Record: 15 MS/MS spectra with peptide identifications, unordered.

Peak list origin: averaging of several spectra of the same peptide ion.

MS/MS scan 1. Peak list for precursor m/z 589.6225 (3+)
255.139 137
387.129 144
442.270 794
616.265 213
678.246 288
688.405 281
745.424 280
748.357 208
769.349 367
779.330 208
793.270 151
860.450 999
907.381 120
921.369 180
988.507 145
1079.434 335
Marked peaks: 442.27 = y4+, 688.41 = y6+ +VF, 745.42 = y7+ +G, 860.45 = y8+ +N[+0.9840], 988.51 = y9+ +Q, 769.35 = y13++, 616.27 = b5+, 779.33 = b6+ +Y, 907.38 = b7+ +Q, 1079.43 = b9+ +N[+0.9840]G, 255.14 = y2-NH3+, 387.13 = internal PEC[+57.0215], 678.25 = internal PEC[+57.0215]YQ, 793.27 = internal PEC[+57.0215]YQN[+0.9840]
Possible peptides: {"TKPEC[+57.0215]YQN[+0.9840]GVFGLPR": "99%"}
PTMs: carbamidomethylation on C5 and deamidation on N8 | Theoretical neutral mass: 1765.8458 Da | Explained intensity: 92% | Cleavages seen: 7 of 14

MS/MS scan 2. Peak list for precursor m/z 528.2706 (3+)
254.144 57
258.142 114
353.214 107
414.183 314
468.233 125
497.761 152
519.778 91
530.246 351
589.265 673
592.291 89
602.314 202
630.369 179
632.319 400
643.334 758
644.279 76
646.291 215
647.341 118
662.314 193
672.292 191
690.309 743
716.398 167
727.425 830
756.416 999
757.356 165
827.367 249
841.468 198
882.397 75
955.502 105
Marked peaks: 530.25 = y4+, 643.33 = y5+ +L, 756.42 = y6+ +L, 497.76 = y8++ +TH, 589.27 = b5+, 690.31 = b6+ +T, 827.37 = b7+ +H, 414.18 = b7++, 672.29 = b6-H2O+, 662.31 = a6+
Possible peptides: {"RGYPDTHLLEEPR": "90%"}
PTMs: none | Theoretical neutral mass: 1581.7900 Da | Explained intensity: 58% | Cleavages seen: 5 of 12

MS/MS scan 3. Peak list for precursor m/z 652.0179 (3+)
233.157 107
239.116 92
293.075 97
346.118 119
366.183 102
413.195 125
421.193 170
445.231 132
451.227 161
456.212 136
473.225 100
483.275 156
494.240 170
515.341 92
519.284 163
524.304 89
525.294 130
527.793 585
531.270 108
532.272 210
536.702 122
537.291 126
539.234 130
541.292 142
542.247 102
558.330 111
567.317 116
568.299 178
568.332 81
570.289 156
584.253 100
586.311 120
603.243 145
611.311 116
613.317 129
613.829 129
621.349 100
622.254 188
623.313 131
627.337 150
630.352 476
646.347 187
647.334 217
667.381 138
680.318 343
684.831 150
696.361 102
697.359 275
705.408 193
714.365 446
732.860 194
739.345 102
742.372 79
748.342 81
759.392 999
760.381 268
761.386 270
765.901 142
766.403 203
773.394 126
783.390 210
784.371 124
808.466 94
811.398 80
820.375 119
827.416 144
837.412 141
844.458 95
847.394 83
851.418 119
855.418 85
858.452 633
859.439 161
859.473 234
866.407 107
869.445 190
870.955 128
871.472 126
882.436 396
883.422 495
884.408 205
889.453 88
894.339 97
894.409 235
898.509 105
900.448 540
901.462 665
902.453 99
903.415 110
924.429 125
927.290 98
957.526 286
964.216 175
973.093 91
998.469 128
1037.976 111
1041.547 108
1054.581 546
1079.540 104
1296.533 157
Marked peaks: 531.27 = y4+, 630.35 = y5+ +V, 759.39 = y6+ +E, 858.45 = y7+ +V, 957.53 = y8+ +V, 1054.58 = y9+ +P, 527.79 = y9++, 473.23 = b5+, 586.31 = b6+ +L, 714.37 = b7+ +Q, 900.45 = b8+ +W, 613.32 = y5-NH3+, 742.37 = y6-NH3+, 519.28 = y9-NH3++, 456.21 = b5-NH3+, 568.30 = b6-H2O+, 696.36 = b7-H2O+, 697.36 = b7-NH3+, 882.44 = b8-H2O+, 883.42 = b8-NH3+, 1079.54 = b10-NH3+, 445.23 = a5+, 646.35 = precursor-NH3+++, 524.30 = internal PVVEV
Possible peptides: {"TGSNLLQWPVVEVENLR": "99%"}
PTMs: none | Theoretical neutral mass: 1953.0320 Da | Explained intensity: 40% | Cleavages seen: 9 of 16

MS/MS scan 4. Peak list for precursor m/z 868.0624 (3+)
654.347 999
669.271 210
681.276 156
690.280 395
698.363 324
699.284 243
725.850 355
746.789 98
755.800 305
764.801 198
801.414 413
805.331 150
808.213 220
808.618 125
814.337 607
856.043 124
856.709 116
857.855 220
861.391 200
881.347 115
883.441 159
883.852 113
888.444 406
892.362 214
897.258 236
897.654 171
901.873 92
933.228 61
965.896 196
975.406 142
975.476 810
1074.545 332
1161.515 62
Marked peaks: 654.35 = y6+, 801.41 = y7+ +F, 888.44 = y8+ +S, 975.48 = y9+ +S, 1074.55 = y10+ +V, 861.39 = y17++, 669.27 = b6+, 881.35 = b8+ +PD, 699.28 = b14++, 764.80 = b15++ +M, 814.34 = b16++ +V, 857.86 = b17++ +S, 690.28 = b14-H2O++, 755.80 = b15-H2O++, 805.33 = b16-H2O++, 892.36 = b18-H2O++, 965.90 = b19-H2O++
Possible peptides: {"SSDHLEPDPSGSTSMVSSFPQQGPK": "90%"}
PTMs: none | Theoretical neutral mass: 2601.1653 Da | Explained intensity: 70% | Cleavages seen: 8 of 24

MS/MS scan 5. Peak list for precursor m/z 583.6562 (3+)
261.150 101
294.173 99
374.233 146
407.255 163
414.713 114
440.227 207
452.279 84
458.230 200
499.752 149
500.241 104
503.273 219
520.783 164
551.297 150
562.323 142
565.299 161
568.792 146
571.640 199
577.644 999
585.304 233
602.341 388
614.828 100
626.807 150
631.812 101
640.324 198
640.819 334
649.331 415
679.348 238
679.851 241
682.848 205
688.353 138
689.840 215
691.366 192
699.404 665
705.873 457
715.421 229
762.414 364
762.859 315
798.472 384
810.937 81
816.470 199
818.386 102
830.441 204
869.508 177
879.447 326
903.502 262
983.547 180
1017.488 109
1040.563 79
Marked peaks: 261.15 = y2+ +NK, 374.23 = y3+ +I, 503.27 = y4+ +E, 602.34 = y5+ +V, 715.42 = y6+ +I, 816.47 = y7+ +T, 903.50 = y8+ +S, 1040.56 = y9+ +H, 520.78 = y9++, 585.30 = y10++ +E, 649.33 = y11++ +Q, 705.87 = y12++ +L, 762.41 = y13++ +L, 810.94 = y14++ +P, 452.28 = b4+, 688.35 = b12++, 640.32 = y11-H2O++, 640.82 = y11-NH3++, 562.32 = b5-H2O+, 691.37 = b6-H2O+, 414.71 = b7-H2O++, 458.23 = b8-H2O++, 1017.49 = b9-NH3+, 565.30 = b10-H2O++, 614.83 = b11-H2O++, 679.35 = b12-H2O++, 577.64 = precursor-H2O+++, 679.85 = b12-H2O++ M+1
Possible peptides: {"QPLLQEHSTIVEINK": "99%"}
PTMs: none | Theoretical neutral mass: 1747.9468 Da | Explained intensity: 61% | Cleavages seen: 13 of 14

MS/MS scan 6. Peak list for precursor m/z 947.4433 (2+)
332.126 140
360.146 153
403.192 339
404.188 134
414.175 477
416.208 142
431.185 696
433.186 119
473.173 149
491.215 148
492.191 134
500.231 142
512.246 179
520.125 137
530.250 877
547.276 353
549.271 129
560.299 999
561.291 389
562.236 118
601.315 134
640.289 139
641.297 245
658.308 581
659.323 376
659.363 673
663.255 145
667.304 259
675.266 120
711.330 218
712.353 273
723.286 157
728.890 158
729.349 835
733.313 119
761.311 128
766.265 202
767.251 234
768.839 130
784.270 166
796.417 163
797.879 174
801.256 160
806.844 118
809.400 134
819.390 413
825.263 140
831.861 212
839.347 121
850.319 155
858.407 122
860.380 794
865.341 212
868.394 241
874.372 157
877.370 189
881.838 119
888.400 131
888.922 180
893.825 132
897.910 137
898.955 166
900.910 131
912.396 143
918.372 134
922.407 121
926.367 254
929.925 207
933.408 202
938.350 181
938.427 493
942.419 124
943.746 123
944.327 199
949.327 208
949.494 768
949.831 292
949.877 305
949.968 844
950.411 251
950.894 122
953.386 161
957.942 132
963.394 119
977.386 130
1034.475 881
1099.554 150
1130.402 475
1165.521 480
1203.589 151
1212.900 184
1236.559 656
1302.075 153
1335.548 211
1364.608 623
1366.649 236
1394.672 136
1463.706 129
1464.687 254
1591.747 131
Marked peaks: 560.30 = y6+, 659.36 = y7+ +V, 819.39 = y8+ +C[+57.0215], 1034.48 = y10+ +SQ, 1165.52 = y11+ +M, 1236.56 = y12+ +A, 1364.61 = y13+ +Q, 1463.71 = y14+ +V, 1591.75 = y16+ +GA, 868.39 = y18++ +GS, 360.15 = b5+, 431.19 = b6+ +A, 530.25 = b7+ +V, 658.31 = b8+ +Q, 729.35 = b9+ +A, 860.38 = b10+ +M, 888.40 = y19-NH3++, 512.25 = b7-H2O+, 640.29 = b8-H2O+, 641.30 = b8-NH3+, 711.33 = b9-H2O+, 403.19 = a6+, 938.43 = precursor-H2O++, 404.19 = a6+ M+1, 659.32 = b8+ M+1
Possible peptides: {"TGGSGAVQAMSQC[+57.0215]VGDLGAK": "99%"}
PTMs: carbamidomethylation on C13 | Theoretical neutral mass: 1892.8720 Da | Explained intensity: 44% | Cleavages seen: 11 of 19

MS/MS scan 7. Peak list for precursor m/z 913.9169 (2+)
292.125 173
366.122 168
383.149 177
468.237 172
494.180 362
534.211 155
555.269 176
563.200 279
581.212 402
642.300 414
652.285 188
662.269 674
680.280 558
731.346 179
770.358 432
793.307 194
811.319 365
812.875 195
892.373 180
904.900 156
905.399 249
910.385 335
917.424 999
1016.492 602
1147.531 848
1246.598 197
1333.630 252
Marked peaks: 468.24 = y4+, 555.27 = y5+ +S, 642.30 = y6+ +S, 770.36 = y7+ +Q, 917.42 = y8+ +F, 1016.49 = y9+ +V, 1147.53 = y10+ +M, 1246.60 = y11+ +V, 1333.63 = y12+ +S, 731.35 = y13++ +Q, 812.88 = y14++ +Y, 366.12 = b3+ +SDY, 494.18 = b4+ +Q, 581.21 = b5+ +S, 680.28 = b6+ +V, 811.32 = b7+ +M, 910.39 = b8+ +V, 563.20 = b5-H2O+, 662.27 = b6-H2O+, 793.31 = b7-H2O+, 892.37 = b8-H2O+, 652.29 = a6+, 904.90 = precursor-H2O++, 905.40 = precursor-NH3++, 292.13 = internal YQ
Possible peptides: {"SDYQSVMVFQSSTYGK": "99%"}
PTMs: none | Theoretical neutral mass: 1825.8193 Da | Explained intensity: 96% | Cleavages seen: 11 of 15

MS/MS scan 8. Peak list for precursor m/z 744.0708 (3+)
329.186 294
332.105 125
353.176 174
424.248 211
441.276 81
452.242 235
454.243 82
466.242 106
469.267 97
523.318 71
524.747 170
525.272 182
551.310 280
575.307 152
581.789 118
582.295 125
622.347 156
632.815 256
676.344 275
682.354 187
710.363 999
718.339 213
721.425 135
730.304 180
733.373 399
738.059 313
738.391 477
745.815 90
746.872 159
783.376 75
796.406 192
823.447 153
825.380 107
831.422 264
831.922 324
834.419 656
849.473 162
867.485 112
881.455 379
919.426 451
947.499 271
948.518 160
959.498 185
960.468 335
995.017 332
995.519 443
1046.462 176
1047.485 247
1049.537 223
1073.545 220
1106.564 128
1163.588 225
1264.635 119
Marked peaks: 329.19 = y3+ +PGR, 466.24 = y4+ +H, 710.36 = y6+ +PF, 823.45 = y7+ +I, 1049.54 = y9+ +PE, 525.27 = y9++, 1106.56 = y10+ +G, 1163.59 = y11+ +G, 582.30 = y11++, 1264.64 = y12+ +T, 632.82 = y12++, 682.35 = y13++ +V, 746.87 = y14++ +E, 796.41 = y15++ +V, 831.92 = y16++ +A, 881.46 = y17++ +V, 959.50 = y19++ +GV, 995.02 = y20++ +A, 469.27 = b5+, 867.49 = b9+, 353.18 = b4-NH3+, 452.24 = b5-NH3+, 551.31 = b6-NH3+, 622.35 = b7-NH3+, 721.43 = b8-NH3+, 849.47 = b9-H2O+, 441.28 = a5+, 738.06 = precursor-H2O+++, 738.39 = precursor-NH3+++, 995.52 = y20++ M+1
Possible peptides: {"QLAGVVAVEVTGGPEIPFHPGR": "99%"}
PTMs: none | Theoretical neutral mass: 2229.1906 Da | Explained intensity: 59% | Cleavages seen: 15 of 21

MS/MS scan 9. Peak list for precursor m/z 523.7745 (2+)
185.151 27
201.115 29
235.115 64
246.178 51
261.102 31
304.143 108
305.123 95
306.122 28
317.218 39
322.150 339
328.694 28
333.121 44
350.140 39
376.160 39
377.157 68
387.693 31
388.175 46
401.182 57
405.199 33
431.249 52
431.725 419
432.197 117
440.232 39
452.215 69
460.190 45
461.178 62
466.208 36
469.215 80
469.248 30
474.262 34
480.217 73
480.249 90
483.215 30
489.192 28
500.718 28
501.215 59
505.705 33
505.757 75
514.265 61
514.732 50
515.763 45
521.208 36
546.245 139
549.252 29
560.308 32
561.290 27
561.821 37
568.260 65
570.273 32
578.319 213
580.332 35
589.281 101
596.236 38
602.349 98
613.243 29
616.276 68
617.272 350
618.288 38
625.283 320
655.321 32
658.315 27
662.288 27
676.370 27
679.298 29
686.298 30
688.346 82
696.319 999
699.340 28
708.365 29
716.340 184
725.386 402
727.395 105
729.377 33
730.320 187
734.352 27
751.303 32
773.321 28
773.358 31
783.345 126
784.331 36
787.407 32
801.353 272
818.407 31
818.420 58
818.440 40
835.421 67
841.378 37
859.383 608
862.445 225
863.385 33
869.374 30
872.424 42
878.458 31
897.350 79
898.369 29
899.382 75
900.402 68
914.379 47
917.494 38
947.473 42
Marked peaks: 246.18 = y2+ +VK, 317.22 = y3+ +A, 431.25 = y4+ +N, 578.32 = y5+ +F, 725.39 = y6+ +F, 862.45 = y7+ +H, 431.73 = y7++, 480.25 = y8++ +P, 322.15 = b3+ +SPH, 469.22 = b4+ +F, 235.12 = b4++, 616.28 = b5+ +F, 730.32 = b6+ +N, 801.35 = b7+ +A, 401.18 = b7++, 900.40 = b8+ +V, 561.29 = y5-NH3+, 708.37 = y6-NH3+, 304.14 = b3-H2O+, 783.35 = b7-H2O+, 784.33 = b7-NH3+, 773.36 = a7+, 872.42 = a8+, 432.20 = internal HFF, 480.22 = internal FFNA, 546.25 = internal HFFN
Possible peptides: {"SPHFFNAVK": "99%"}
PTMs: none | Theoretical neutral mass: 1045.5345 Da | Explained intensity: 38% | Cleavages seen: 8 of 8

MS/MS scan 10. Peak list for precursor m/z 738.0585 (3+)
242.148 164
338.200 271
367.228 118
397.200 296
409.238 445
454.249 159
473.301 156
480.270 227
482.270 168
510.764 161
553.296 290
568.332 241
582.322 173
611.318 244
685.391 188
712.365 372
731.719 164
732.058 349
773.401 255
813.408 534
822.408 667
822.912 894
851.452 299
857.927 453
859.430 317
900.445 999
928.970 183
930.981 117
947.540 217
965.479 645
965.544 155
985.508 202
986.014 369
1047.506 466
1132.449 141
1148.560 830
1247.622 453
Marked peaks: 482.27 = y4+, 611.32 = y5+ +E, 712.37 = y6+ +T, 813.41 = y7+ +T, 900.45 = y8+ +S, 1047.51 = y9+ +F, 1148.56 = y10+ +T, 1247.62 = y11+ +V, 822.41 = y15++, 857.93 = y16++ +A, 928.97 = y18++ +AA, 985.51 = y19++ +L, 338.20 = b3-H2O+, 409.24 = b4-H2O+, 480.27 = b5-H2O+, 732.06 = precursor-H2O+++, 397.20 = internal PDAL, 822.91 = y15++ M+1, 986.01 = y19++ M+1
Possible peptides: {"Q[+0.9840]LLAAAPDALVTFSTTEVAHR": "99%"}
PTMs: deamidation on Q1 | Theoretical neutral mass: 2211.1535 Da | Explained intensity: 68% | Cleavages seen: 12 of 20

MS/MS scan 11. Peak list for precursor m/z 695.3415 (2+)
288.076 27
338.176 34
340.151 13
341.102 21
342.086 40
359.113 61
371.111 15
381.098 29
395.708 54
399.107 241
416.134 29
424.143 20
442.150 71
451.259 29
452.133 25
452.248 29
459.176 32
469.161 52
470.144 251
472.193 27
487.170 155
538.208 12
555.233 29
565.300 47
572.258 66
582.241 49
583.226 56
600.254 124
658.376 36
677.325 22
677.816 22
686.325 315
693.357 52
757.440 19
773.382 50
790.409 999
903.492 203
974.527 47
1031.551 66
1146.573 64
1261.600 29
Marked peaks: 338.18 = y2+ +YR, 451.26 = y3+ +L, 565.30 = y4+ +N, 693.36 = y5+ +Q, 790.41 = y6+ +P, 395.71 = y6++, 903.49 = y7+ +L, 452.25 = y7++, 974.53 = y8+ +A, 1031.55 = y9+ +G, 1146.57 = y10+ +D, 1261.60 = y11+ +D, 359.11 = b3+ +QDD, 416.13 = b4+ +G, 487.17 = b5+ +A, 600.25 = b6+ +L, 773.38 = y6-NH3+, 341.10 = b3-H2O+, 342.09 = b3-NH3+, 399.11 = b4-NH3+, 469.16 = b5-H2O+, 470.14 = b5-NH3+, 582.24 = b6-H2O+, 583.23 = b6-NH3+, 459.18 = a5+, 572.26 = a6+, 686.33 = precursor-H2O++, 288.08 = internal DDG, 340.15 = internal PQN
Possible peptides: {"QDDGALPQNLYR": "99%"}
PTMs: none | Theoretical neutral mass: 1388.6684 Da | Explained intensity: 91% | Cleavages seen: 10 of 11

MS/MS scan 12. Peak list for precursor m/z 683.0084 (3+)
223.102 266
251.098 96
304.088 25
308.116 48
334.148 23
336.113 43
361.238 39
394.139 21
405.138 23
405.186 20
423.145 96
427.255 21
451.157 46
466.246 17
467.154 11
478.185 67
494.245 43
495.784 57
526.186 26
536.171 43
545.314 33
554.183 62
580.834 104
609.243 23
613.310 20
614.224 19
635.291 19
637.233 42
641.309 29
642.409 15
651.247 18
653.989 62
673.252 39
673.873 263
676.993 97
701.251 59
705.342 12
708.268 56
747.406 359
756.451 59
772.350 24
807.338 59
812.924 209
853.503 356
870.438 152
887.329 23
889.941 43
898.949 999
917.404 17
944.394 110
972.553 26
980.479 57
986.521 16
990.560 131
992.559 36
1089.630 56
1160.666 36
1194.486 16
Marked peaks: 361.24 = y3+ +LTK, 642.41 = y6+ +PAI, 756.45 = y8+ +GG, 853.50 = y9+ +P, 427.26 = y9++, 990.56 = y10+ +H, 495.78 = y10++, 1089.63 = y11+ +V, 545.31 = y11++, 1160.67 = y12+ +A, 580.83 = y12++, 673.87 = y13++ +W, 747.41 = y14++ +F, 812.92 = y15++ +M, 870.44 = y16++ +D, 898.95 = y17++ +G, 980.48 = y18++ +Y, 653.99 = y18+++, 251.10 = b2+ +SY, 308.12 = b3+ +G, 423.15 = b4+ +D, 554.18 = b5+ +M, 701.25 = b6+ +F, 887.33 = b7+ +W, 1194.49 = b10+ +AVH, 972.55 = y10-H2O+, 889.94 = y17-H2O++, 405.14 = b4-H2O+, 536.17 = b5-H2O+, 223.10 = a2+, 526.19 = a5+, 673.25 = a6+, 676.99 = precursor-H2O+++, 304.09 = internal GDM, 334.15 = internal FW, 336.11 = internal YGD, 394.14 = internal DMF, 405.19 = internal FWA, 451.16 = internal GDMF, 467.15 = internal YGDM, 494.25 = internal WAVH
Possible peptides: {"SYGDMFWAVHPGGPAILTK": "99%"}
PTMs: none | Theoretical neutral mass: 2046.0033 Da | Explained intensity: 88% | Cleavages seen: 13 of 18

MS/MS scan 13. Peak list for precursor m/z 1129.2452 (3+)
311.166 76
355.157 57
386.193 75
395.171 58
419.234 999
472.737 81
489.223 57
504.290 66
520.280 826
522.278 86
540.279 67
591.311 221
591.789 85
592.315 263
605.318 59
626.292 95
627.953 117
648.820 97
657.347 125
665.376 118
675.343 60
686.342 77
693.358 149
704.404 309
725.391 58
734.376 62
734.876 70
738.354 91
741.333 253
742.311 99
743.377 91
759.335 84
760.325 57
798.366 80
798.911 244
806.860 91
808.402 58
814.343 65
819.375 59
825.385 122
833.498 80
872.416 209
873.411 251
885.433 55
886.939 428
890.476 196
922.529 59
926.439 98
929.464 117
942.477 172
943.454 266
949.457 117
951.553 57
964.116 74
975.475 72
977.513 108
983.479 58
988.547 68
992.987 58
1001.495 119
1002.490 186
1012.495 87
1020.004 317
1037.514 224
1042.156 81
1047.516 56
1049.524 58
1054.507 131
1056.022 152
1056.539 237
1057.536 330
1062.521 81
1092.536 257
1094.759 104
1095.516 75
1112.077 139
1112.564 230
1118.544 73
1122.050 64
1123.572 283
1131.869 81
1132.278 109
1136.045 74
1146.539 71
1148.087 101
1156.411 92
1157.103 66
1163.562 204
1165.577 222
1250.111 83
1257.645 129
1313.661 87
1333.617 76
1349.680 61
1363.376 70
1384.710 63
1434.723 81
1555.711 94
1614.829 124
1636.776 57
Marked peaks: 419.23 = y3+ +PFR, 520.28 = y4+ +T, 591.31 = y5+ +A, 704.40 = y6+ +L, 890.48 = y7+ +W, 977.51 = y8+ +S, 1092.54 = y9+ +D, 1163.56 = y10+ +A, 886.94 = y17++, 1001.50 = y19++ +TQ, 1122.05 = y22++ +GIA, 1165.58 = y23++ +S, 1257.65 = y25++ +AL, 1062.52 = y31+++, 386.19 = b4+, 759.34 = b7+ +C[+57.0215]NV, 872.42 = b8+ +L, 943.45 = b9+ +A, 1056.54 = b10+ +L, 1313.66 = b13+ +SGI, 1384.71 = b14+ +A, 1146.54 = y10-NH3+, 992.99 = y19-NH3++, 741.33 = b7-H2O+, 742.31 = b7-NH3+, 926.44 = b9-NH3+, 1123.57 = precursor-NH3+++, 355.16 = internal PDAA, 760.33 = b7+ M+1
Possible peptides: {"SINAC[+57.0215]NVLALSGIATQPDAAAAIADSWLATPFR": "99%"}
PTMs: carbamidomethylation on C5 | Theoretical neutral mass: 3384.7136 Da | Explained intensity: 45% | Cleavages seen: 18 of 32

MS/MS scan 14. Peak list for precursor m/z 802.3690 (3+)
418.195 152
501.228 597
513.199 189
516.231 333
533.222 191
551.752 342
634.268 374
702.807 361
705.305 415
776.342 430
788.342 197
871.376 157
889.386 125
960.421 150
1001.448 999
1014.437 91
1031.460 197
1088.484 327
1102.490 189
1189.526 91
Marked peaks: 418.20 = y4+, 533.22 = y5+ +N[+0.9840], 634.27 = y6+ +T, 705.31 = y7+ +A, 776.34 = y8+ +A, 1001.45 = y10+ +PQ, 501.23 = y10++, 1088.48 = y11+ +S, 788.34 = b11+, 889.39 = b12+ +T, 960.42 = b13+ +A, 1031.46 = b14+ +A, 1102.49 = b15+ +A, 1189.53 = b16+ +S, 513.20 = b8-H2O+, 871.38 = b12-H2O+
Possible peptides: {"SGGGGAGSTGVTAAASQSPQAATN[+0.9840]GGER": "90%"}
PTMs: deamidation on N24 | Theoretical neutral mass: 2404.0851 Da | Explained intensity: 81% | Cleavages seen: 13 of 27

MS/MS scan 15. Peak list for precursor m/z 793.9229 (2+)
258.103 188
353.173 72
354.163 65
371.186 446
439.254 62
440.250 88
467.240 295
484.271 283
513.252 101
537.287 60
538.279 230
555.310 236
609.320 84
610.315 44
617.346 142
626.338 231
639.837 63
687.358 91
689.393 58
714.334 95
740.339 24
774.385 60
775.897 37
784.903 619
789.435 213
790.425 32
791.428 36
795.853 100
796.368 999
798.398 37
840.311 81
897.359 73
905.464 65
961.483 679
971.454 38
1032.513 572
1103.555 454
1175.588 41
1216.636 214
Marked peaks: 617.35 = y7+, 789.44 = y9+ +TA, 961.48 = y11+ +GD, 1032.51 = y12+ +A, 1103.56 = y13+ +A, 1216.64 = y14+ +L, 258.10 = b2+ +QE, 371.19 = b3+ +L, 484.27 = b4+ +L, 555.31 = b5+ +A, 626.34 = b6+ +A, 798.40 = b8+ +GD, 353.17 = b3-H2O+, 354.16 = b3-NH3+, 467.24 = b4-NH3+, 537.29 = b5-H2O+, 538.28 = b5-NH3+, 609.32 = b6-NH3+, 784.90 = precursor-H2O++, 610.32 = b6-NH3+ M+1, 790.43 = y9+ M+1
Possible peptides: {"QELLAAGDTAGAAAVTK": "90%"}
PTMs: none | Theoretical neutral mass: 1585.8312 Da | Explained intensity: 71% | Cleavages seen: 7 of 16

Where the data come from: Sample: Zea mays. Fragmentation: CID.